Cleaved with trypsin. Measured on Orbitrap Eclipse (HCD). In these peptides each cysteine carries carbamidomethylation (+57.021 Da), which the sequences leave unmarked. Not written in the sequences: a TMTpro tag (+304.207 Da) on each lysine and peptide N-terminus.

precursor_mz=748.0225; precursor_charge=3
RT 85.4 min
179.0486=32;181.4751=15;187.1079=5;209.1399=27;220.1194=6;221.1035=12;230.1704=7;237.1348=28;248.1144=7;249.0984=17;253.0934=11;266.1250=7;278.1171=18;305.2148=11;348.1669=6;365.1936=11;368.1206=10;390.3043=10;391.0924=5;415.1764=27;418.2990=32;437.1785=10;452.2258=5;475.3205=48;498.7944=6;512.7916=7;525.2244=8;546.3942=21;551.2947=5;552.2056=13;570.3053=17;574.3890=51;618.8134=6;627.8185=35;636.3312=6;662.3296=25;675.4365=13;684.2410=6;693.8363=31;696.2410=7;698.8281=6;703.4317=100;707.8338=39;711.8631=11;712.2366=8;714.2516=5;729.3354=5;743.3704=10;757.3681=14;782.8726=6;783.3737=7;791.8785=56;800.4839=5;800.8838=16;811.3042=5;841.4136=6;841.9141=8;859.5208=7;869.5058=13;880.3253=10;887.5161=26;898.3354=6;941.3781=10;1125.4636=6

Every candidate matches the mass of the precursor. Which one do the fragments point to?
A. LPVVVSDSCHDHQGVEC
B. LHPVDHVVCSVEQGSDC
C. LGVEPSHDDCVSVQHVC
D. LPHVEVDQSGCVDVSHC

LGVEPSHDDCVSVQHVC, listed as C.

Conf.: secure
Annotated peaks:
- 179.0486: y1
- 187.1079: int. VS
- 209.1399: int. HV-CO
- 237.1348: int. HV
- 253.0934: int. HD
- 266.1250: int. QH
- 278.1171: y2
- 305.2148: whole tag
- 365.1936: int. VQH
- 368.1206: int. HDD
- 390.3043: a1
- 391.0924: int. DDC
- 415.1764: y3
- 418.2990: b1
- 437.1785: int. PSHD
- 452.2258: int. SVQH
- 475.3205: b2
- 512.7916: b7 2+
- 525.2244: y4-H2O
- 546.3942: a3
- 552.2056: int. PSHDD
- 570.3053: b8 2+
- 574.3890: b3
- 618.8134: b9-H2O 2+
- 627.8185: b9 2+
- 675.4365: a4
- 698.8281: b10-H2O 2+
- 703.4317: b4
- 707.8338: b10 2+
- 712.2366: int. PSHDDC
- 729.3354: y6
- 757.3681: b11 2+
- 791.8785: b12-H2O 2+
- 800.4839: b5
- 800.8838: b12 2+
- 841.4136: b13-H2O 2+
- 841.9141: b13-H2O 2+ 13C
- 859.5208: a6
- 869.5058: b6-H2O
- 887.5161: b6